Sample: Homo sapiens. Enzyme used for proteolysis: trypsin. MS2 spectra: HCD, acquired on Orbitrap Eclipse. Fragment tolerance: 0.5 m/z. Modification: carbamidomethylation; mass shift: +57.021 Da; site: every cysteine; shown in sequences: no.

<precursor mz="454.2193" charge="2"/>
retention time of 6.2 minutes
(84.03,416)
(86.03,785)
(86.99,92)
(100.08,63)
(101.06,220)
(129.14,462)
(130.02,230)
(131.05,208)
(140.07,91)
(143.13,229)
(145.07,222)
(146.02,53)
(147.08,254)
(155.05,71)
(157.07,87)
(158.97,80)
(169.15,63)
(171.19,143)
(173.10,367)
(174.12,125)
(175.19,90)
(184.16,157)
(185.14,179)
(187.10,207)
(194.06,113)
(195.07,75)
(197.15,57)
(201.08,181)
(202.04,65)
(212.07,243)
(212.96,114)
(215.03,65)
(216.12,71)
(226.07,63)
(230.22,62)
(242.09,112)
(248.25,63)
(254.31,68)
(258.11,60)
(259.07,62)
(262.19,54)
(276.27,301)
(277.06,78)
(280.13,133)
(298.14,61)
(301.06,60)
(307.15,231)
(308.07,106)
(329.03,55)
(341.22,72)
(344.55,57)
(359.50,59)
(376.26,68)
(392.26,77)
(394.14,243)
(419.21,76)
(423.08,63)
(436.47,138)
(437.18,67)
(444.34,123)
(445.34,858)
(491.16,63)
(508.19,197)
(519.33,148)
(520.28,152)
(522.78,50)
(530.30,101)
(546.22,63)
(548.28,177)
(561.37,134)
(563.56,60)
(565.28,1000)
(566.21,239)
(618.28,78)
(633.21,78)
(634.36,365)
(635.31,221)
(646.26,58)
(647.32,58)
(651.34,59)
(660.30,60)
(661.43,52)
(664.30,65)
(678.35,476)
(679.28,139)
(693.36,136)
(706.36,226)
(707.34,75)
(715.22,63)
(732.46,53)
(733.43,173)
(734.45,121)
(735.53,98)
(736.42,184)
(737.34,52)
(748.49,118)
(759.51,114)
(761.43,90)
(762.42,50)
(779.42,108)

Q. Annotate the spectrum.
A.
147.08 y1 +K
307.15 y2 +C
394.14 y3 +S
508.19 y4 +N
565.28 y5 +G
678.35 y6 +I
779.42 y7 +T
230.22 b2 +QT
129.14 y1-H2O
491.16 y4-NH3
660.30 y6-H2O
212.07 b2-H2O
101.06 a1
761.43 b7 or y7-H2O
445.34 precursor-H2O++
86.03 imm. L/I
566.21 y5 isotope
679.28 y6 isotope

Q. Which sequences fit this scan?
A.
- QTIGNSCK (prob. 99%)

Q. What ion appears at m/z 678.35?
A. That peak, m/z 678.35, is y6: the last 6 residues (IGNSCK), charge 1+.

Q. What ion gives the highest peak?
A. The identity of the m/z 565.28 peak is y5: the last 5 residues (GNSCK), charge 1+.

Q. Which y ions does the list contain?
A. y1, y2, y3, y4, y5, y6 and y7.

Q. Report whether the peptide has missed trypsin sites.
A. Zero.